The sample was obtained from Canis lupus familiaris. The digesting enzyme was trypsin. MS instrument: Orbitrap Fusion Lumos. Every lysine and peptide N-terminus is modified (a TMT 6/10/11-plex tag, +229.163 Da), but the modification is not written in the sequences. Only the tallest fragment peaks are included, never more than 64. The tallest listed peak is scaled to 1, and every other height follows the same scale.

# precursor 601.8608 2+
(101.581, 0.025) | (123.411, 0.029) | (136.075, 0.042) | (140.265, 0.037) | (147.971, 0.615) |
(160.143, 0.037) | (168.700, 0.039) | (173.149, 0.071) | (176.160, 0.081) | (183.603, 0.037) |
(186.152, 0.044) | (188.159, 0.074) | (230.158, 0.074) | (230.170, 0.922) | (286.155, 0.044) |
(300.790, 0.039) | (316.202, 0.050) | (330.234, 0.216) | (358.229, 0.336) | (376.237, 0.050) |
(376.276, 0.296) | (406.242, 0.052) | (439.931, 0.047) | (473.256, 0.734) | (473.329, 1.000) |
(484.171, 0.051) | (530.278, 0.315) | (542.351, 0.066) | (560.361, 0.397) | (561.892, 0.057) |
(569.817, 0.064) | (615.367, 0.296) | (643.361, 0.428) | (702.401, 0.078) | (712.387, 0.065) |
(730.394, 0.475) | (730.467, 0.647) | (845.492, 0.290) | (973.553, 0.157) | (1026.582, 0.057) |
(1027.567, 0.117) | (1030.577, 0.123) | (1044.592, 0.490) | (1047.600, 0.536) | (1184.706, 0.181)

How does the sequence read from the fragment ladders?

The precursor at m/z 601.8608 with charge 2+ has a neutral mass of 1201.707 Da.

y series (read from the C-terminus; start 19.018, water plus a proton):
y1 376.276: +357.258 = K(+229.16)
y2 473.329: +97.053 = P
y3 560.361: +87.032 = S
y5 730.467: +170.106 = a gap that may be A + V, or G + L/I (this step gives no order)
y6 845.492: +115.025 = D
From the last y ion up to MH+: 357.22 = Q with the terminal +229.16

Start at 1.007 (a proton) and follow the b series from the N-terminus:
b1 358.229: +357.222 = Q with the terminal +229.16
b2 473.256: +115.027 = D
b3 530.278: +57.022 = G
b4 643.361: +113.083 = L/I
b5 730.394: +87.033 = S
What is left from the last b ion to MH+ less water: 454.31 = a gap that may be K(+229.16) + P (this step gives no order)

Spectrum assigned to QDGLSPK (calc. 1201.707 Da). Caveat: nothing in these steps tells L from I.

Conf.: high, 99%
Peak assignments: 376.28 -> y1 +K; 473.33 -> y2 +P; 560.36 -> y3 +S; 730.47 -> y5 +GL; 845.49 -> y6 +D; 358.23 -> b1 +Q; 473.26 -> b2 +D; 530.28 -> b3 +G; 643.36 -> b4 +L; 730.39 -> b5 +S; 542.35 -> y3-H2O; 712.39 -> b5-H2O; 330.23 -> a1; 615.37 -> a4; 702.40 -> a5; 230.17 -> tag ion